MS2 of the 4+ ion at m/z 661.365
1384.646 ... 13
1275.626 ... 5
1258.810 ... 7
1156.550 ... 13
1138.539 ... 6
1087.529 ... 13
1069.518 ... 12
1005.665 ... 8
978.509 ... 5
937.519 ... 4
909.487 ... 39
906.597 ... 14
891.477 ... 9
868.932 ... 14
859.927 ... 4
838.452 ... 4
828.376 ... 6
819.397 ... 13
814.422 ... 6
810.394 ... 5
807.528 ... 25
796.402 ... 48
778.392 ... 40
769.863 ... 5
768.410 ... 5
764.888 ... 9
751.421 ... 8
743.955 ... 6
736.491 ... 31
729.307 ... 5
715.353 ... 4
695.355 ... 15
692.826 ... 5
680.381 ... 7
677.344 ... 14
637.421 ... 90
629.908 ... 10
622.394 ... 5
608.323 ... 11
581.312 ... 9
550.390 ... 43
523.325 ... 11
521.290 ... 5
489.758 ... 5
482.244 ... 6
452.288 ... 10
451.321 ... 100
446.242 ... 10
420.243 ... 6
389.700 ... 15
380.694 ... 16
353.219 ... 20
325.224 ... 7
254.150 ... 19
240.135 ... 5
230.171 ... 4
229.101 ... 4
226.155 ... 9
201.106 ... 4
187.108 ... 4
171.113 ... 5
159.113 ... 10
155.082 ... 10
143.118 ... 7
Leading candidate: (+304.21)-DTSSTLC(+57.02)SPMPGVVVAVSVK(+304.21) (99%)
Modifications: a TMTpro tag on the N-terminus, carbamidomethylation on C7 and a TMTpro tag on K20 | Elemental formula: C102[13C]14H198N24[15N]4O36S2 | Matched intensity: 78% | Measured neutral mass: 2641.431 Da
Labelled peaks:
451.321  y1
550.390  y2
637.421  y3
736.491  y4
807.528  y5
906.597  y6
1005.665  y7
1258.810  y10
629.908  y10++
743.955  y12++
420.243  b1
521.290  b2
608.323  b3
695.355  b4
796.402  b5
909.487  b6
1069.518  b7
1156.550  b8
1384.646  b10
677.344  b4-H2O
778.392  b5-H2O
891.477  b6-H2O
1138.539  b8-H2O
768.410  a5
143.118  int(VA-CO)
155.082  int(PG)
159.113  int(VS-CO)
171.113  int(VA)
187.108  int(VS)
201.106  int(PM-CO)
229.101  int(PM)
254.150  int(PGV)
353.219  int(PGVV)
452.288  int(PGVVV)
482.244  int(PMPGV)
523.325  int(PGVVVA)
581.312  int(PMPGVV)

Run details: Sampled organism(s): Mus musculus. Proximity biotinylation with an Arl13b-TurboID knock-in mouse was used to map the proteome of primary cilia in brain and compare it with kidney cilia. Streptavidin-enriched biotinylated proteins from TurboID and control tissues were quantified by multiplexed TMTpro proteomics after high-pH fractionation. The protease used was trypsin. The peptide ions were fragmented by HCD.